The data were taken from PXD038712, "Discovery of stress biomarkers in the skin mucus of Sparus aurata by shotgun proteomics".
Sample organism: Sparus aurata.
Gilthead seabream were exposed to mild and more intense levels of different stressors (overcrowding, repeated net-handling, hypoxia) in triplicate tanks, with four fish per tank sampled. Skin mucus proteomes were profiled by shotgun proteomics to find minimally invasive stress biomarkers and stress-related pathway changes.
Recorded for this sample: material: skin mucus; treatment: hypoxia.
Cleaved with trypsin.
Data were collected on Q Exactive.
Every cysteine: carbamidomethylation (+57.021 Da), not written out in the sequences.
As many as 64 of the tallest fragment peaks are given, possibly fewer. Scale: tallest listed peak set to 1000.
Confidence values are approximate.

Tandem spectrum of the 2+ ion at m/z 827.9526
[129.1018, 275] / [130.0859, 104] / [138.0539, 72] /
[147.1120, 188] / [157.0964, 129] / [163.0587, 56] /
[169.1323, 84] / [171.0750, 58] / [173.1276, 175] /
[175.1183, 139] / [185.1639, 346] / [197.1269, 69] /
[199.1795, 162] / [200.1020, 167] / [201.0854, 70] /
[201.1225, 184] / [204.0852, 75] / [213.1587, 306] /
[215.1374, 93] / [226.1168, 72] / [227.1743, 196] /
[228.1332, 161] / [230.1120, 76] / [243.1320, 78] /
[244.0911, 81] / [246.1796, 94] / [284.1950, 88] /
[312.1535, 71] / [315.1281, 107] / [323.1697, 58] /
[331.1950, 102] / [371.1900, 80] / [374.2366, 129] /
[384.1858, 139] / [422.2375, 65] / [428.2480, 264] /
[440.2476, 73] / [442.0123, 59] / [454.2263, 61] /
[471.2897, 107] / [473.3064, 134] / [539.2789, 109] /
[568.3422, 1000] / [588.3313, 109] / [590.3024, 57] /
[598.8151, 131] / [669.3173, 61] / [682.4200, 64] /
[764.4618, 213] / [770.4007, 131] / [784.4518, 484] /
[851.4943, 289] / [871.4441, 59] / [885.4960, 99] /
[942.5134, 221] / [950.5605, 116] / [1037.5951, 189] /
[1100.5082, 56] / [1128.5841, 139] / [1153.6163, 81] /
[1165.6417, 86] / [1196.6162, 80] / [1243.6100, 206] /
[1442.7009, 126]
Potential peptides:
1. SITSTQSVSPVPPQVK - 99%
Monoisotopic mass: 1653.8938 Da
Explained intensity: 37%
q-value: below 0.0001
From protein: Ubiquitin C-terminal hydrolase L3 (LMO7, A0A671UZP1)
Position in protein: 683-698
Taxon: Sparus aurata
Residues the ladder does not order: S1-I2, T3-T5, P10-V11
Marked peaks:
568.3422: y5
851.4943: y8
129.1018: y1-18
764.4618: y7
1037.5951: y10
147.1120: y1
201.1225: b2
173.1276: a2
374.2366: y3
950.5605: y9
471.2897: y4
130.0859: y1-17
246.1796: y2
1165.6417: y11
371.1900: b4-18
422.2375: internal VPPQ
323.1697: internal PPQ
Likely also present: IVAQDGEGTPVDVQVK, charge 2, m/z 827.93; its peaks: b2 213.1587, b3 284.1950, y4 473.3064, y5 588.3313, y7 784.4518, y8 885.4960, y9 942.5134, y11 1128.5841, y12 1243.6100, y14 1442.7009